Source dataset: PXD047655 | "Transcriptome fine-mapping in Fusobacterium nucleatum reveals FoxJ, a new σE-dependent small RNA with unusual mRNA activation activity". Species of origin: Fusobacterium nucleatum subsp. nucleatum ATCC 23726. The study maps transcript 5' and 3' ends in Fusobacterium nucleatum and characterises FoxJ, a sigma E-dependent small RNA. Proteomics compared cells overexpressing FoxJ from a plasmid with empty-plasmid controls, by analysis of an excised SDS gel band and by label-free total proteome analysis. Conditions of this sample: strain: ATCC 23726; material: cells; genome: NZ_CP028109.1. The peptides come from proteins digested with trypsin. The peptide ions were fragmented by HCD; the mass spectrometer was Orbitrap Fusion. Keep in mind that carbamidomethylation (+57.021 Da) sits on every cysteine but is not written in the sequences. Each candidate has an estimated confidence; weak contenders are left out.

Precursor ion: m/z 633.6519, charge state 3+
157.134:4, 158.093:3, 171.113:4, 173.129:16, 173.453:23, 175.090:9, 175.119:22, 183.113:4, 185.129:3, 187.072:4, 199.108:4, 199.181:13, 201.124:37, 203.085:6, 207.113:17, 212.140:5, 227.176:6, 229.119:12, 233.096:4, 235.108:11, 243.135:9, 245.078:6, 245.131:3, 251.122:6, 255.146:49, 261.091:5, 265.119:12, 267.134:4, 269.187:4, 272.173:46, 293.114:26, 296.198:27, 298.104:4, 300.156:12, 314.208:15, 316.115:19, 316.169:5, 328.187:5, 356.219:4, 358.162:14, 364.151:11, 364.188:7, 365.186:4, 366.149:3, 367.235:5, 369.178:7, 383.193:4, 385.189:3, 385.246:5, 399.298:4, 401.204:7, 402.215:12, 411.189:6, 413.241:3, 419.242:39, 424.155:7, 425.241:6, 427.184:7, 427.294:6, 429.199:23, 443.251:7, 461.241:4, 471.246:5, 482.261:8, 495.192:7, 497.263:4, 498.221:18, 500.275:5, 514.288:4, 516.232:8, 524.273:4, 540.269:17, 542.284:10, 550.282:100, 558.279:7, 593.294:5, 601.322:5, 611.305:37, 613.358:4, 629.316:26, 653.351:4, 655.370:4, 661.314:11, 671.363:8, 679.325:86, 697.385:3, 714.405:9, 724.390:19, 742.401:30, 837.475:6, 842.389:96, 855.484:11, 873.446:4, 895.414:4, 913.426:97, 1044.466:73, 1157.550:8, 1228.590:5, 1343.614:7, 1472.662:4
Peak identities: y1 175.119; y2 272.173; y3 419.242; y4 550.282; y5 679.325; y6 842.389; y7 913.426; y8 1044.466; y9 1157.550; y10 1228.590; y11 1343.614; y12 1472.662; b2 201.124; b3 314.208; b4 427.294; b6 671.363; b7 742.401; b8 855.484; y1-NH3 158.093; y2-NH3 255.146; y3-NH3 402.215; y4-NH3²⁺ 267.134; y5-H2O 661.314; y7-H2O 895.414; b2-H2O 183.113; b3-H2O 296.198; b6-H2O 653.351; b7-H2O 724.390; b8-H2O 837.475; a2 173.129; a4 399.298; a7 714.405; internal-AI-CO 157.134; internal-MA-CO 175.090; internal-AI 185.129; internal-DA 187.072; internal-LI-CO 199.181; internal-MA 203.085; internal-AY-CO 207.113; internal-LI 227.176; internal-EM-CO 233.096; internal-AY 235.108; internal-IE 243.135; internal-ED 245.078; internal-IM 245.131; internal-EM 261.091; internal-YE-CO 265.119; internal-YE 293.114; internal-EDA-H2O 298.104; internal-DAI 300.156; internal-EDA 316.115; internal-AIM 316.169; internal-LIE 356.219; internal-IED 358.162; internal-AYE 364.151; internal-MAY 366.149; internal-YEM 424.155; internal-IEDA 429.199; internal-SLIE 443.251; internal-LIED 471.246; internal-MAYE 495.192
Sequence: ISLIEDAIMAYEMFPR
Chance of being right: 0.99
Modifications: none
Chemical formula: C86H135N19O25S2
Monoisotopic mass: 1897.9318 Da
Bonds covered: 14 of 15
Organism: Fusobacterium nucleatum
Neutral mass: 1897.934 Da
Stretches of unproven order: I1-S2